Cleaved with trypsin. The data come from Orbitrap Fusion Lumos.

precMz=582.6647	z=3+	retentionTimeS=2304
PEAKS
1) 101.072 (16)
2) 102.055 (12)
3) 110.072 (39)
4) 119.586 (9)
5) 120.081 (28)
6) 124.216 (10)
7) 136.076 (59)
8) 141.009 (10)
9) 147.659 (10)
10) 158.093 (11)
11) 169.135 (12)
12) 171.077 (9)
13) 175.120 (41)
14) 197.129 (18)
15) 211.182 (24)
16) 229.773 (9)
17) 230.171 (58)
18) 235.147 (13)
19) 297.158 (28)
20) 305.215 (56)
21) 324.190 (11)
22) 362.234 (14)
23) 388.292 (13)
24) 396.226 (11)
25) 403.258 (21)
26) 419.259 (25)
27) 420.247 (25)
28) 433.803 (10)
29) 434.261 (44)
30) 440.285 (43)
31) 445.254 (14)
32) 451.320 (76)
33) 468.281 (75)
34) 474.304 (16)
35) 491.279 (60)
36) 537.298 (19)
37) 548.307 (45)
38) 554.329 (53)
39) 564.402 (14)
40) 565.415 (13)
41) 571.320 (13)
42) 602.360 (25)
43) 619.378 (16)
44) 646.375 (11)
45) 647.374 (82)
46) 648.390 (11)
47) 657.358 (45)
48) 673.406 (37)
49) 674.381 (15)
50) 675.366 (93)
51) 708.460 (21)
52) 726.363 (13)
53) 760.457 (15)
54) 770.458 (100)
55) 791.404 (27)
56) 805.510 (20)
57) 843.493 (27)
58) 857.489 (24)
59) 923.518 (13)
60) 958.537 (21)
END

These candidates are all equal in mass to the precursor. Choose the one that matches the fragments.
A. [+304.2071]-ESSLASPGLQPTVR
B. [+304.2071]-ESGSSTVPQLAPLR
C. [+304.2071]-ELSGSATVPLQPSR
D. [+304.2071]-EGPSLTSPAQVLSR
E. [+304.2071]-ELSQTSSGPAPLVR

[+304.2071]-EGPSLTSPAQVLSR, choice D.

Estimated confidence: 99%
Labelled peaks: 101.072 [Imm-Q], 102.055 [Imm-E], 158.093 [y1-NH3], 175.120 [y1], 297.158 [internal PAQ], 305.215 [tag ion], 396.226 [internal PAQV], 420.247 [y8-H2O²⁺], 434.261 [b1], 474.304 [y4], 491.279 [b2], 571.320 [y11-NH3²⁺], 602.360 [y5], 657.358 [b4-H2O], 673.406 [y6], 675.366 [b4], 770.458 [y7], 857.489 [y8], 958.537 [y9]
Likely also present: [+304.2071]-DQVPVVPGSLK[+304.2071]/3 at m/z 583.03, with 451.320 [y1], 647.374 [b3], 708.460 [y4], 805.510 [y5], 843.493 [b5]